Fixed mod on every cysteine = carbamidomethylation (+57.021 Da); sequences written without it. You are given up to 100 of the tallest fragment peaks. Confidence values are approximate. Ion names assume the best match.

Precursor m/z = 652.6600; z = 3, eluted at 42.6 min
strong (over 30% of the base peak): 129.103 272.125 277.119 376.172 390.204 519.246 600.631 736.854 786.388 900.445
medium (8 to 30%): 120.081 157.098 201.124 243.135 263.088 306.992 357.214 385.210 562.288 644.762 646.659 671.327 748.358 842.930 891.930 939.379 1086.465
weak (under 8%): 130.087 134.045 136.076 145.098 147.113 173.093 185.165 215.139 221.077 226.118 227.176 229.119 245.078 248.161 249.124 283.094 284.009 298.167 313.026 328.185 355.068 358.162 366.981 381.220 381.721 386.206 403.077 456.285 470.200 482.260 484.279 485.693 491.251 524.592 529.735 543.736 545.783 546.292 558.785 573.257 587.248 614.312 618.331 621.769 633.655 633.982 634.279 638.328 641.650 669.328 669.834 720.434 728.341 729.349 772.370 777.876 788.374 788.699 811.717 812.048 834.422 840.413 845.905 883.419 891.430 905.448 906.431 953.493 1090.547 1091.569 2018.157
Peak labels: 147.113 (y1 +K) | 248.161 (y2 +T) | 482.260 (y4 +SF) | 840.413 (y7 +QET) | 953.493 (y8 +L) | 1090.547 (y9 +H) | 545.783 (y9 2+) | 614.312 (y10 2+ +H) | 671.327 (y11 2+ +N) | 736.854 (y12 2+ +M) | 786.388 (y13 2+ +V) | 842.930 (y14 2+ +I) | 562.288 (y14 3+) | 900.445 (y15 2+ +D) | 600.631 (y15 3+) | 633.655 (y16 3+ +V) | 157.098 (b2 +GV) | 272.125 (b3 +D) | 385.210 (b4 +I) | 484.279 (b5 +V) | 558.785 (b10 2+) | 130.087 (y1-NH3) | 728.341 (y12-NH3 2+) | 777.876 (y13-NH3 2+) | 834.422 (y14-NH3 2+) | 891.430 (y15-H2O 2+) | 891.930 (y15-NH3 2+) | 772.370 (b14-H2O 2+) | 845.905 (b15-H2O 2+) | 129.103 (a2) | 357.214 (a4) | 456.285 (a5) | 646.659 (prec-H2O 3+) | 201.124 (DI-CO internal) | 229.119 (DI internal) | 249.124 (FT internal) | 328.185 (VDI internal) | 120.081 (imm. F)
Putative peptide: GVDIVMNHHLQETSFTK
Assignment confidence: confident, 99%
Modifications: none
Molecular formula: C85H134N24O27S
Matched intensity: 60%
From protein: Translationally-controlled tumor protein (TPT1, P13693)
Organism: Homo sapiens
Observed mass: 1954.958 Da
Order not shown by the fragments: Q11-T13, S14-F15

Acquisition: Taxon: Homo sapiens. Fragmentation was carried out by HCD.